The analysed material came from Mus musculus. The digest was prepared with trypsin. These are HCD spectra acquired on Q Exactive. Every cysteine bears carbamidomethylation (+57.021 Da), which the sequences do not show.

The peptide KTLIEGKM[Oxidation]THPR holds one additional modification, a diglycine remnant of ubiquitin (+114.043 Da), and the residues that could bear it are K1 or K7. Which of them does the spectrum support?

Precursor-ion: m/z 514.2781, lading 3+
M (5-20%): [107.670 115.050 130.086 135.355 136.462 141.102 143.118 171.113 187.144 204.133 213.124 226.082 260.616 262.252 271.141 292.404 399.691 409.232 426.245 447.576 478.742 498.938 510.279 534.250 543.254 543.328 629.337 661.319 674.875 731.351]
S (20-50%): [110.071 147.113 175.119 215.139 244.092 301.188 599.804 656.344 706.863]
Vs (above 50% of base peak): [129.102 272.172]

The site of modification is K7; the peptide is KTLIEGK[GG]M[Oxidation]THPR. y9^2 at 599.804, y10^2 at 656.344 and y11^2 at 706.863 can be explained by K7 but not by K1.

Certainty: 99%
Identified fragments:
y1: 175.119
y2: 272.172
y3: 409.232
y4: 510.279
y7^2: 478.742
y8^2: 543.254
y9^2: 599.804
y10^2: 656.344
y11^2: 706.863
y8-H2O^2: 534.250
y11-CH4SO^2: 674.875
b2-NH3: 213.124
H immonium: 110.071